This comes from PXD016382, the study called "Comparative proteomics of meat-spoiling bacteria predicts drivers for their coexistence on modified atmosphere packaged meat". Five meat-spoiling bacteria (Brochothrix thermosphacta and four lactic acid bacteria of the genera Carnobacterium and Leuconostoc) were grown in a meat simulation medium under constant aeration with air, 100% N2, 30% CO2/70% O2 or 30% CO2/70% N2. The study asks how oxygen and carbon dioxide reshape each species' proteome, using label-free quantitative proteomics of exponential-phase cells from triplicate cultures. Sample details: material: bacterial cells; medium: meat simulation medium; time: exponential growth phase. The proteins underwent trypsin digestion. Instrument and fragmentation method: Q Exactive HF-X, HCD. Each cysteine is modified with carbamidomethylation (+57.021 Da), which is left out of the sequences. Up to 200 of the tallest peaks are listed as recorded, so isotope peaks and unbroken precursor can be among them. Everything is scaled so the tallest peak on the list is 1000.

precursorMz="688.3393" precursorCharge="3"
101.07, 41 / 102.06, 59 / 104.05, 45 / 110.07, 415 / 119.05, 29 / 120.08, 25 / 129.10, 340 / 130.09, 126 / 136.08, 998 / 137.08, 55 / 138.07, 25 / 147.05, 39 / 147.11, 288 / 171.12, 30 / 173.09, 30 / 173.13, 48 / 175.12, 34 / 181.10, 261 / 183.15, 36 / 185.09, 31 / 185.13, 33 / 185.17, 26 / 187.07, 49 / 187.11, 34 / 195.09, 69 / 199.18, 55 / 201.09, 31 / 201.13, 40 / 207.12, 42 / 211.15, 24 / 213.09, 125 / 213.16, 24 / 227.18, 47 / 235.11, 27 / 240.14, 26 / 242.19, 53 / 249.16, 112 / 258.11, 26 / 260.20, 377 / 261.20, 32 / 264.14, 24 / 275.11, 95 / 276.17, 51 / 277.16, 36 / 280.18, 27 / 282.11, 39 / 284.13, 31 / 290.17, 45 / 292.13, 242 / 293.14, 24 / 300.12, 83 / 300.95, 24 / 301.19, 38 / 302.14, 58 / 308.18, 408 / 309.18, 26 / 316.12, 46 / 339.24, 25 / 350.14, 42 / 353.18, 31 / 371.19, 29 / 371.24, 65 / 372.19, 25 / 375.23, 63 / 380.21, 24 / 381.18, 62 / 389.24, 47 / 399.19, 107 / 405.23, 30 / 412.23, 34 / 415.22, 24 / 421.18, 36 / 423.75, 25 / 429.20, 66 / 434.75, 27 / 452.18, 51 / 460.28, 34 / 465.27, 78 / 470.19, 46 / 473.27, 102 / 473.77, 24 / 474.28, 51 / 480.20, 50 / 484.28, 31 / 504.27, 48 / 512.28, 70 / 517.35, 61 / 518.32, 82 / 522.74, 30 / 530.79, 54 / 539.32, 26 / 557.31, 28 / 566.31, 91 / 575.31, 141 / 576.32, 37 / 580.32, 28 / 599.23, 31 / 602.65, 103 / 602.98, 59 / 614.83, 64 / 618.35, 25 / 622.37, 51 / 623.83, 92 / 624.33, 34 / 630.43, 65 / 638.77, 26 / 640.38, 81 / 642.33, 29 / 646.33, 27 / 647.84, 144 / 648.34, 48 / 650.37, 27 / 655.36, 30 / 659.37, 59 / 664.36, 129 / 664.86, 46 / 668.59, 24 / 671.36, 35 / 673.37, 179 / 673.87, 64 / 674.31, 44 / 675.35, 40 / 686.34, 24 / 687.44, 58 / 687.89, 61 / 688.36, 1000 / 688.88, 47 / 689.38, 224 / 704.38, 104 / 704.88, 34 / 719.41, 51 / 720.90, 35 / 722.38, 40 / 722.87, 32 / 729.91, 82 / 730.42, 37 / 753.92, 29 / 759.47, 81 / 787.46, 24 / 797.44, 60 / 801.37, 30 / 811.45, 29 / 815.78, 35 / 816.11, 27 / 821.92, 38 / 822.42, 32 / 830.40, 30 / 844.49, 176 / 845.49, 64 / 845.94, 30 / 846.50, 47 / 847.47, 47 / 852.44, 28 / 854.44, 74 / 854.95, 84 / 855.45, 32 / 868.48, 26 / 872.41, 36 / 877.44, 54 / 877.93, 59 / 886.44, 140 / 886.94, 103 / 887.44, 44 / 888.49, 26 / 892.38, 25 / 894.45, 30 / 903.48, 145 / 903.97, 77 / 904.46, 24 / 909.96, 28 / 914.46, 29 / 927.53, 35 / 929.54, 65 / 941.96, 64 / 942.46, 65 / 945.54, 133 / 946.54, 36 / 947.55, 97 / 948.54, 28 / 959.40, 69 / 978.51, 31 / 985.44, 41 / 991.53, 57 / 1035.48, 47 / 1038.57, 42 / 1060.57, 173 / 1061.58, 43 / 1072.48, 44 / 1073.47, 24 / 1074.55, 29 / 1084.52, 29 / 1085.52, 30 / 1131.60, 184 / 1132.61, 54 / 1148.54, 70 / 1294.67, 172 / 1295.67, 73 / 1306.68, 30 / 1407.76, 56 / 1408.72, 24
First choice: YQEAQHSDIM(ox)GVLAEDIK
Probability correct: 99%
Mods: oxidation on M10
Share of listed intensity explained: 35%
Cleavages seen: 13 of 17
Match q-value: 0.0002
Organism: Brochothrix thermosphacta
Residues whose order the peaks leave open: Y1-Q2, A4-Q5, S7-D8, V12-L13
Marked peaks: Imm-Y 136.08; Imm-H 110.07; y2+ 260.20; y1-H2O+ 129.10; y1+ 147.11; b2+ 292.13; y8+ 844.49; y5+ 575.31; y16++ 886.44; y1-NH3+ 130.09; y16++ iso1 886.94; b2-NH3+ 275.11; y16-CH4SO++ iso1 854.95; y16-CH4SO++ 854.44; b8+ 959.40; internal LAED 429.20; y17-NH3++ iso1 942.46; y8+ iso1 845.49; y17-NH3++ 941.96; y3+ 375.23; y16-H2O++ iso1 877.93; Imm-E 102.06; y9+ 991.53; Imm-Y iso1 137.08; y16-H2O++ 877.44; y2-H2O+ 242.19; b8++ 480.20; y4+ 504.27; y8+ iso2 846.50; internal AED 316.12; Imm-M 104.05; b9+ 1072.48; y16++ iso2 887.44; Imm-Q 101.07; y13++ 722.38; y15++ 821.92; b3+ 421.18; y9-CH4SO+ 927.53; y2+ iso1 261.20; y13++ iso1 722.87; y15++ iso1 822.42; y16-CH4SO++ iso2 855.45; y12+ 1306.68; y5-H2O+ 557.31; b11++ 638.77; b2+ iso1 293.14; a2+ 264.14